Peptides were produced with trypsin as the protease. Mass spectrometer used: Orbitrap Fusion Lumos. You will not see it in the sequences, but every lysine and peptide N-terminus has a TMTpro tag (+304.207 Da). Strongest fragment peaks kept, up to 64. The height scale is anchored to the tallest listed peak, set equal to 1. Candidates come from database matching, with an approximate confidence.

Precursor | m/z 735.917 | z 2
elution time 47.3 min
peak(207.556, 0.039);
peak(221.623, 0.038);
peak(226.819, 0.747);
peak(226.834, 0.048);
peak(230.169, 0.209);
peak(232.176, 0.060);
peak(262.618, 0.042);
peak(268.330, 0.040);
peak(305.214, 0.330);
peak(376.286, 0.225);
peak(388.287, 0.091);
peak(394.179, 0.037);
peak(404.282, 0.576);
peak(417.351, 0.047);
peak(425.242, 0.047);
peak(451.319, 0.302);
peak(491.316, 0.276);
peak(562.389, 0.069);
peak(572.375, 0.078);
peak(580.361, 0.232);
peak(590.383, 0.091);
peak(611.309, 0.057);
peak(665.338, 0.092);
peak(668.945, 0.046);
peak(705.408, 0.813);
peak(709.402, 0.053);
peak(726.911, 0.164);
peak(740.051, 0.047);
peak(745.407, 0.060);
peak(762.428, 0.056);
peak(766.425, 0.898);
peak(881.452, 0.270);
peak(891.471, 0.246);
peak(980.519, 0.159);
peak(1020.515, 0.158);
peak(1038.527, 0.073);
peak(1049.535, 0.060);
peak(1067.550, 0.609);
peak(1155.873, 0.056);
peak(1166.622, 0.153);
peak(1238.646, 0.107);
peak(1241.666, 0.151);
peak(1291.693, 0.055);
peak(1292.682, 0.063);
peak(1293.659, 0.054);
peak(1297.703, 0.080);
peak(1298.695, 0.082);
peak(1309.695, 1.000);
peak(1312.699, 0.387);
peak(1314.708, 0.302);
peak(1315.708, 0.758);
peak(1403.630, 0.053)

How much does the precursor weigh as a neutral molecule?
Multiplying (m/z − 1.00728) by 2 gives a neutral mass of 1469.819 Da.

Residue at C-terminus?
That is lysine (K).

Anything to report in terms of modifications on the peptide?
The answer is yes: deamidation on N4.

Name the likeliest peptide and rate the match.
VSVN(+0.98)GEEK
Confidence: secure, 99%

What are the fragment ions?
305.214 = intact tag, 376.286 = a1+, 404.282 = b1+, 451.319 = y1+, 491.316 = b2+, 562.389 = a3+, 572.375 = b3-H2O+, 580.361 = y2+, 590.383 = b3+, 705.408 = b4+, 709.402 = y3+, 726.911 = precursor-H2O++, 745.407 = b5-NH3+, 762.428 = b5+, 766.425 = y4+, 881.452 = y5+, 891.471 = b6+, 980.519 = y6+, 1020.515 = b7+, 1049.535 = y7-H2O+, 1067.550 = y7+

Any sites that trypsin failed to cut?
Zero.

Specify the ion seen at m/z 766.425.
Peak m/z 766.425 -> y4+: the last 4 residues (GEEK), charge 1+.